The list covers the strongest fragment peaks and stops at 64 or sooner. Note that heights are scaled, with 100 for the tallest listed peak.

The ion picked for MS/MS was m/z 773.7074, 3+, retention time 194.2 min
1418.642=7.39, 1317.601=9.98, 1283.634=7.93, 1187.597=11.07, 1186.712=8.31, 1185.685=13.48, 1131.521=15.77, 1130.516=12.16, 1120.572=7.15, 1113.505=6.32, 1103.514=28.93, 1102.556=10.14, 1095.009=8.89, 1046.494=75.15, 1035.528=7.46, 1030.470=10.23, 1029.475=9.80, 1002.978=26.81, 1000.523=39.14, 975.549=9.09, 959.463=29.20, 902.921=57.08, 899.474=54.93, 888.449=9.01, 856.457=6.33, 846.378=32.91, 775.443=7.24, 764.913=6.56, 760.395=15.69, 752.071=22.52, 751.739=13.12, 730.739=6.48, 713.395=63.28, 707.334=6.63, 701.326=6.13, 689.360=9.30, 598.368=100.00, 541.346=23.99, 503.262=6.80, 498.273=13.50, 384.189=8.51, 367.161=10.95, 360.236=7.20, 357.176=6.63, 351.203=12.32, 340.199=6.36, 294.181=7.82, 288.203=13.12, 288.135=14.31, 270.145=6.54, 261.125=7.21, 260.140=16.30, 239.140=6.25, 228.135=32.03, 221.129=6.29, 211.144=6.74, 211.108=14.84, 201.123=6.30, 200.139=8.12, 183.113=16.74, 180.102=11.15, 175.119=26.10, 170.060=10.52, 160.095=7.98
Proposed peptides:
#1 LNSSIIYDRDFGYNYFGFK	secure
Calculated monoisotopic mass: 2318.1008 Da | Intensity explained: 34% | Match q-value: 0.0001 | Protein's organism: Drosophila melanogaster | Measured neutral mass: 2318.100 Da | Order taken from the database: Y7-D8, R9-Y15, F18-K19
Ions assigned: 294.18 y2, 351.20 y3, 498.27 y4, 707.33 y11++, 846.38 y13++, 902.92 y14++, 959.46 y15++, 1002.98 y16++, 1046.49 y17++, 1103.51 y18++, 228.14 b2, 1095.01 y18-NH3++, 211.11 b2-NH3, 384.19 b4-H2O, 888.45 b8-H2O, 200.14 a2

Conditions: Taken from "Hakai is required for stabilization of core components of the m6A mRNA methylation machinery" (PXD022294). The sample was prepared from Drosophila melanogaster. Conditions of this sample: strain: S2R+; material: cells; genotype: control knockdown (lacZ dsRNA). Digestion enzyme: trypsin. Instrument and fragmentation method: Q Exactive Plus, HCD.